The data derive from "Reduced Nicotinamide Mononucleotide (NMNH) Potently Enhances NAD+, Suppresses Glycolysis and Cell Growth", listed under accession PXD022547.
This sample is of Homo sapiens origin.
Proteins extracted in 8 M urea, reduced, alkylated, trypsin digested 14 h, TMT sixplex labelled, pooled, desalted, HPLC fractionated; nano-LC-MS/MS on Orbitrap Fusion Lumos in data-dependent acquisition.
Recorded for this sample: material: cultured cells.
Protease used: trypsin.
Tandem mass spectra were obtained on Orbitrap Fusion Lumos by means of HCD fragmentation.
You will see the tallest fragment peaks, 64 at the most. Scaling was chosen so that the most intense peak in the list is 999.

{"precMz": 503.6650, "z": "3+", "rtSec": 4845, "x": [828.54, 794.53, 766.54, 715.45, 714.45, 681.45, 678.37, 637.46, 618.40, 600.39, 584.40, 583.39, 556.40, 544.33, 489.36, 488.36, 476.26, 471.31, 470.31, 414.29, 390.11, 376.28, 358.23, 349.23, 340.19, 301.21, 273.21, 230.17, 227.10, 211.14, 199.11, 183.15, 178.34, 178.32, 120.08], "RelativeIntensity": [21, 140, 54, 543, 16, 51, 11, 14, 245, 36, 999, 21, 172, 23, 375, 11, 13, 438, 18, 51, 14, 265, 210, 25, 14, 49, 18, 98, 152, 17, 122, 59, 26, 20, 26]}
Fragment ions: 376.28 y1; 489.36 y2; 618.40 y3; 715.45 y4; 358.23 y4++; 828.54 y5; 301.21 b1; 414.29 b2; 471.31 b3; 584.40 b4; 681.45 b5; 794.53 b6; 600.39 y3-H2O; 349.23 y4-H2O++; 273.21 a1; 556.40 a4; 766.54 a6; 183.15 int IP-CO; 199.11 int PE-CO; 211.14 int IP; 227.10 int PE; 340.19 int LPE; 230.17 whole tag
Interpretation: (+229.16)-ALGIPLPEIK(+229.16)
Confidence: confident, 99%
Molecular formula: C66[13C]8H127N13[15N]2O17
Theoretical neutral mass: 1507.9743 Da
Error: -0.8 ppm
Intensity explained: 95%
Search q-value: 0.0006
Protein match: Carbamoyl-phosphate synthase [ammonia], mitochondrial (CPS1, P31327)
Protein positions: 742-751
Taxon: Homo sapiens
Observed mass: 1507.973 Da
Peptide ends: one end was not made by the enzyme
Residues whose order the peaks leave open: none